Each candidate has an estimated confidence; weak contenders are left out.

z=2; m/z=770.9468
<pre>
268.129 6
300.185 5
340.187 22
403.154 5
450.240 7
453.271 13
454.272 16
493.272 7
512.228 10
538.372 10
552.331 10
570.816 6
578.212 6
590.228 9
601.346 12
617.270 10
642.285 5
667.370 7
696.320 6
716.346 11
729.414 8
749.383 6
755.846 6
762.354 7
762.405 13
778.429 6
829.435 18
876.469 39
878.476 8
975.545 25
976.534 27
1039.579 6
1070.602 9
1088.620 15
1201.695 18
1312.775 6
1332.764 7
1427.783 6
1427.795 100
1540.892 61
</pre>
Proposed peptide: LPEILVETKEEIK
Confidence: 0.90
Also possible: none
PTMs: none | Elemental formula: C70H121N15O23 | Theoretical neutral mass: 1539.8760 Da | Mass error: +2.0 ppm | Share of listed intensity explained: 54% | Taxon: Mus musculus
Peaks accounted for: 876.47 [y7]; 975.55 [y8]; 1088.62 [y9]; 1201.70 [y10]; 1427.80 [y12]; 340.19 [b3]; 453.27 [b4]; 729.41 [y6-H2O]; 1070.60 [y9-H2O]; 1540.89 [prec]

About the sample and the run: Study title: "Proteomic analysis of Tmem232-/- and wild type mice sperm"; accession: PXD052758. The material is from Mus musculus. Sample details: material: sperm from caudal epididymis; time: 8 weeks old; multiplexed genotypes: Tmem232 knockout and wild type. enzyme=trypsin. Instrument | timsTOF Pro. These are deconvoluted peaks, so an ion of higher charge, the precursor included, can appear at its 1+ m/z.